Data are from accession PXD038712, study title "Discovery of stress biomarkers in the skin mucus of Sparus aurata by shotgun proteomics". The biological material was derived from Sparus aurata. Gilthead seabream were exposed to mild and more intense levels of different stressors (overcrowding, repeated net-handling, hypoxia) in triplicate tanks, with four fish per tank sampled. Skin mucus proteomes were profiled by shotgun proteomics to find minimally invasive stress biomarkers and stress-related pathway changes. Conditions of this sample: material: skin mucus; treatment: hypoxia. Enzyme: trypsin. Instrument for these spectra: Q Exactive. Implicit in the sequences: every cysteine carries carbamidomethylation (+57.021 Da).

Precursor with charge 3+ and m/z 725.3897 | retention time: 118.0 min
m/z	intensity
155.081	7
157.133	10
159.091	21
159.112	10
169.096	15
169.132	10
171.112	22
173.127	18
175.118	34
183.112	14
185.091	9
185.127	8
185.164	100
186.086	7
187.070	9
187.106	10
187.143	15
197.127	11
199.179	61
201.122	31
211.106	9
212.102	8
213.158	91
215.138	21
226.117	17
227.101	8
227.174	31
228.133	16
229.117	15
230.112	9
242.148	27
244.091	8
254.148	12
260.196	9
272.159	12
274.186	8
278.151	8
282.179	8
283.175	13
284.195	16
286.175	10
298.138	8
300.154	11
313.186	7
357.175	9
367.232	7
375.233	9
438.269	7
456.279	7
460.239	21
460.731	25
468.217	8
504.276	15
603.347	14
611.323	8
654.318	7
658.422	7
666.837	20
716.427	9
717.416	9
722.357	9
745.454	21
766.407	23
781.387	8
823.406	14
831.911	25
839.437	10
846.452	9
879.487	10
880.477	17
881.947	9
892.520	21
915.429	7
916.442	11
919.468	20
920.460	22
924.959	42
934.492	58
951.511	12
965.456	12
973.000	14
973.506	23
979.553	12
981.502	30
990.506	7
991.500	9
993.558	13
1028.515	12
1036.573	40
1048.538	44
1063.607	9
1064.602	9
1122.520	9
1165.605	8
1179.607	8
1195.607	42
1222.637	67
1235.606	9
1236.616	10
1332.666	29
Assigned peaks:
175.118 → y1 +R
375.233 → y3 +SI
504.276 → y4 +E
603.347 → y5 +V
766.407 → y6 +Y
934.492 → y8 +PA
1048.538 → y9 +N
1195.607 → y10 +F
1332.666 → y11 +H
666.837 → y11(2+)
781.387 → y13(2+) +TQ
831.911 → y14(2+) +T
924.959 → y16(2+) +SV
981.502 → y17(2+) +I
213.158 → b2 +VL
979.553 → b9
722.357 → y12-NH3(2+)
823.406 → y14-NH3(2+)
916.442 → y16-NH3(2+)
185.164 → a2
159.112 → int SV-CO
169.096 → int PA
173.127 → int IS-CO
183.112 → int IS-H2O
187.106 → int SV
199.179 → int LI-CO
201.122 → int IS
211.106 → int VE-H2O
212.102 → int NP
227.174 → int LI
229.117 → int VE
230.112 → int TQ
468.217 → int TTQH
Sequences that fit:
1. VLISVTTQHFNPAYVESIR 0.99
Explained intensity: 50%; Backbone bonds with an ion: 13 of 18; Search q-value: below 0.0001; Taxon: Sparus aurata; Stretches of unproven order: V1-L2, S4-V5, T7-Q8, P12-A13, S17-I18